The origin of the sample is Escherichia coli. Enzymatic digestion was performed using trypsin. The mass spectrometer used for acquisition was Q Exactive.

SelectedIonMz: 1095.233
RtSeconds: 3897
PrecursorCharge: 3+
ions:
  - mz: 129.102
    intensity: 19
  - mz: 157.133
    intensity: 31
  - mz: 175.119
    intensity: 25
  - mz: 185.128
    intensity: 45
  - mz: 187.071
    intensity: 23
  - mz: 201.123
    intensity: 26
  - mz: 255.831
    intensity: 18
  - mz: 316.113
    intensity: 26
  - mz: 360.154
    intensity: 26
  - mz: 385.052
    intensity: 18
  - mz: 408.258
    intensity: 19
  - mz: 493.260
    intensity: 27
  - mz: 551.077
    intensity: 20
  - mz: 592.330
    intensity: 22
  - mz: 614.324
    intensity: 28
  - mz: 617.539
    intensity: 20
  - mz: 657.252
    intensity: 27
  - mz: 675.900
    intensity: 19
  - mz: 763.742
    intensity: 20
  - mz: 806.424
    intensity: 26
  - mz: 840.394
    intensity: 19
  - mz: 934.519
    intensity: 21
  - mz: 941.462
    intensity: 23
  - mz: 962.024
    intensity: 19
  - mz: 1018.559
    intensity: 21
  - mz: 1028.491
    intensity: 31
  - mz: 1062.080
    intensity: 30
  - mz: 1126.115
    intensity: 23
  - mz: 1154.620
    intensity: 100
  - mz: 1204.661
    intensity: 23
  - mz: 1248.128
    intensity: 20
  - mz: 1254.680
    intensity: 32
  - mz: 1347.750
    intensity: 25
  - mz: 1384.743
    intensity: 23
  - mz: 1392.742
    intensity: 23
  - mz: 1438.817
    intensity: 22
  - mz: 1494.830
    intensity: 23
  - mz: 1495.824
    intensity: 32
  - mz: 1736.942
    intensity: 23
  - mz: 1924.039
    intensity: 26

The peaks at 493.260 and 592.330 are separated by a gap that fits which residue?
A residue mass of 99.068, that of valine (V), matches the observed gap of 99.070.

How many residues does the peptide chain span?
31 residues.

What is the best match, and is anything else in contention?
LAEGEEFTVGQSISVELFADVKKVDVTGTSK, probability 0.99

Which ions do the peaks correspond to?
  493.26 y5
  592.33 y6
  806.42 y8
  934.52 y9
  1347.75 y13
  1736.94 y16
  962.02 y18(2+)
  1018.56 y19(2+)
  1062.08 y20(2+)
  1126.12 y21(2+)
  1154.62 y22(2+)
  1254.68 y24(2+)
  1392.74 y26(2+)
  185.13 b2
  129.10 y1-18
  157.13 a2
  187.07 int(EG)
  201.12 int(TV)
  316.11 int(EGE)

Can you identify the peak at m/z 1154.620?
The ion y22(2+) accounts for m/z 1154.620: the last 22 residues (GQSISVELFADVKKVDVTGTSK), charge 2+.

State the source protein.
Large ribosomal subunit protein uL3 (rplC, P60440), residues 84 to 114.

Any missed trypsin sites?
2; cleavage was missed after K22 and K23.

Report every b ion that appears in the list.
b2.